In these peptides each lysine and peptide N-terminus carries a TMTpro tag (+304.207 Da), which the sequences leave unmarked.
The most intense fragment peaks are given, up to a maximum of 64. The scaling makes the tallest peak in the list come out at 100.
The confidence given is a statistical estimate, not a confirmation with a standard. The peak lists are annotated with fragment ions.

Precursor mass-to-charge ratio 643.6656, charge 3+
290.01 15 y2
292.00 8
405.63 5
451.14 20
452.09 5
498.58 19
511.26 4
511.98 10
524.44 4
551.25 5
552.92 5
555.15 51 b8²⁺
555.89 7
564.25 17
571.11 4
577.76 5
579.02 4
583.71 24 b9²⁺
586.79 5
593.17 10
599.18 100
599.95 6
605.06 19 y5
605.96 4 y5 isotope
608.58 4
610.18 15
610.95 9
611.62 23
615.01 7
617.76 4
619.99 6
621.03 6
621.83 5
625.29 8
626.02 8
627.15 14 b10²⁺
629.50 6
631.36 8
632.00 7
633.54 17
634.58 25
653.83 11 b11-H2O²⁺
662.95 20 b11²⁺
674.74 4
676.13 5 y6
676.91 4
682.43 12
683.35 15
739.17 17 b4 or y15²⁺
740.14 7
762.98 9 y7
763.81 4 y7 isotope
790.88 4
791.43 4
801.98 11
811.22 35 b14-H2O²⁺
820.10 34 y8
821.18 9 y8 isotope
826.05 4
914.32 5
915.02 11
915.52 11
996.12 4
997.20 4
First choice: FSTVAGELGSADTVRD
ID confidence: strong
Other candidates: none found
Mods: only the fixed ones; Chemical formula: C76[13C]7H134N20[15N]2O30; Intensity explained: 35%; Order not fixed by the main ion series: F1-L8, D12-V14, R15-D16

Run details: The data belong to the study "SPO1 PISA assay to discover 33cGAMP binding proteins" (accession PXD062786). Biological source: Bacillus phage SPO1. Sample conditions: material: phage-infected cell lysate; extract: soluble protein after heat treatment (PISA); multiplexed conditions: buffer control, 3′3′-cGAMP 200 µM, 3′3′-cGG 200 µM; heat gradient 48–58 °C. The protein sample was treated with trypsin for digestion. Acquired on Orbitrap Eclipse with CID. Low-resolution MS/MS; allow 0.5 m/z on fragment masses.